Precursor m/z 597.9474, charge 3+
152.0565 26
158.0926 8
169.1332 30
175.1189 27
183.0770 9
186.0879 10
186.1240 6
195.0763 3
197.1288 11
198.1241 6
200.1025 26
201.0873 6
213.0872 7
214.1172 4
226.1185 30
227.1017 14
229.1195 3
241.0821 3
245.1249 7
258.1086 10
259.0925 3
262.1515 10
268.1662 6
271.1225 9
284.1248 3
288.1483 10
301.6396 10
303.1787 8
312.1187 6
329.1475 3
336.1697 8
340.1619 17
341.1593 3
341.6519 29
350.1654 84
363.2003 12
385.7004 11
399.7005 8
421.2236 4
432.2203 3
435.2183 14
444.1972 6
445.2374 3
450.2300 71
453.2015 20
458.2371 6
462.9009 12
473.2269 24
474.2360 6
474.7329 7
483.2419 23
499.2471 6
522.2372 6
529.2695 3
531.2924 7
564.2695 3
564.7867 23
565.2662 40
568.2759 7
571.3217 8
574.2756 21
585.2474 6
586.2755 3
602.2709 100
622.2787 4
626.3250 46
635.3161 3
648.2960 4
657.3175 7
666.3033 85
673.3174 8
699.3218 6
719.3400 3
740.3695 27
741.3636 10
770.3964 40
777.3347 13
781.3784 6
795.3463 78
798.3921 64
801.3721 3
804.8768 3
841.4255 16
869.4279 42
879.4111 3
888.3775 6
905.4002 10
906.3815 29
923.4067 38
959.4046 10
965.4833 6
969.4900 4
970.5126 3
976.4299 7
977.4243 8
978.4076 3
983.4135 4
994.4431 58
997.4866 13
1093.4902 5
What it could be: {"MRGQEPVAQETDSTSR": "99%"}
Monoisotopic mass: 1790.8217 Da | Precursor mass error: -0.8 ppm | Cleavages seen: 12 of 15 | Protein: MJ0042 family finger-like domain protein (SPO0336, Q5LXB6) | Neutral mass: 1790.820 Da | Stretches of unproven order: M1-R2, G3-Q4, T11-D12
Labelled peaks:
b5: 602.2709
y6: 666.3033
b6^2: 350.1654
y7: 795.3463
y4: 450.2300
b7: 798.3921
y9: 994.4431
b8: 869.4279
a7: 770.3964
y8: 923.4067
int PV-CO: 169.1332
b6-NH3^2: 341.6519
y8-NH3: 906.3815
y1: 175.1189
int AQ: 200.1025
b4: 473.2269
a5: 574.2756
y8-H2O^2: 453.2015
int EP: 227.1017
b8^2: 435.2183
y7-H2O: 777.3347
b9: 997.4866
y3: 363.2003
int PV: 197.1288
int QE: 258.1086
y8-H2O: 905.4002
int GQ: 186.0879
b5^2: 301.6396
y2: 262.1515
b2: 288.1483
b2-NH3: 271.1225
b7^2: 399.7005
y1-NH3: 158.0926
y9-NH3: 977.4243
y9-H2O: 976.4299
y2-NH3: 245.1249
b9^2: 499.2471
b6: 699.3218
int PVA: 268.1662
b5-NH3: 585.2474
a9: 969.4900
y6-H2O: 648.2960
int AQE: 329.1475
b6-H2O^2: 341.1593
y4-H2O: 432.2203

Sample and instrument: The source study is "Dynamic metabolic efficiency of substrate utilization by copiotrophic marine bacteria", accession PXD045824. The study's record names Alteromonas macleodii and Ruegeria pomeroyi DSS-3. The sample: strain: DSS-3; material: cells; medium: glucose + acetate. Digestion of the proteins employed trypsin. Mass spectrometer used: Orbitrap Fusion.